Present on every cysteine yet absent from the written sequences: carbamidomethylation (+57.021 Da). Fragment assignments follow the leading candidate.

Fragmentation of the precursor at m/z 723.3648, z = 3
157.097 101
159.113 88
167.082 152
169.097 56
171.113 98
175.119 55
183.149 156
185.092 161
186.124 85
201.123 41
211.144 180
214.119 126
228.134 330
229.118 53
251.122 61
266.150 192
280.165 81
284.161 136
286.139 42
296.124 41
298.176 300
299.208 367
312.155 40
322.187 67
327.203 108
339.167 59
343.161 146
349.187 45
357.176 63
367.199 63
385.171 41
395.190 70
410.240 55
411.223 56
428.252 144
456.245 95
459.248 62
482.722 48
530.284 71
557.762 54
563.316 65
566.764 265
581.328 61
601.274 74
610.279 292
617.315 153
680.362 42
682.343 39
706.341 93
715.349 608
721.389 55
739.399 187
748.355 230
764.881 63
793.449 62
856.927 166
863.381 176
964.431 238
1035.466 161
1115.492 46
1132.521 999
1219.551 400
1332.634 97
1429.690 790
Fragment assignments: y1+ +R at 175.119, y2+ +F at 322.187, y3+ +H at 459.248, y4+ +A at 530.284, y5+ +S at 617.315, y6+ +M at 748.355, y7+ +N(+0.98) at 863.381, y8+ +T at 964.431, y8++ at 482.722, y9+ +A at 1035.466, y10+ +P at 1132.521, y10++ at 566.764, y11+ +S at 1219.551, y11++ at 610.279, y12+ +L at 1332.634, y13+ +P at 1429.690, y13++ at 715.349, y14++ +V at 764.881, y16++ +PS at 856.927, b2+ +LG at 171.113, b3+ +G at 228.134, b4+ +V at 327.203, b5+ +E at 456.245, b8+ +PSV at 739.399, y10-NH3+ at 1115.492, y10-H2O++ at 557.762, y11-H2O++ at 601.274, y13-H2O++ at 706.341, b8-H2O+ at 721.389, a4+ at 299.208, a5+ at 428.252, internal-GV at 157.097, internal-PS-H2O at 167.082, internal-PA at 169.097, internal-PL-CO at 183.149, internal-PS at 185.092, internal-LS at 201.123, internal-PL at 211.144, internal-GGV at 214.119, internal-VE at 229.118, internal-PSV-H2O at 266.150, internal-PLS-H2O at 280.165, internal-PSV at 284.161, internal-GVE at 286.139, internal-PLS at 298.176, internal-GGVE at 343.161, internal-SPAT at 357.176, internal-PATN(+0.98) at 385.171, internal-PSVPLS at 581.328
ID: LGGVEPSVPLSPATN(+0.98)MSAHFR - 0.99
Modifications: deamidation on N15 | Elemental formula: C95H150N26O30S | Monoisotopic mass: 2167.0732 Da | Precursor error: -0.3 ppm | Bond coverage: 18 of 20 | Protein: Basement membrane-specific heparan sulfate proteoglycan core protein (HSPG2, P98160) | Organism: Homo sapiens | Neutral mass: 2167.073 Da

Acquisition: Species: Homo sapiens. Conditions of this sample: material: lung tissue; clinical group: lung adenocarcinoma tumor; method: nanoLC-MS/MS, Q Exactive Plus, data-dependent, label-free. The method of fragmentation was HCD.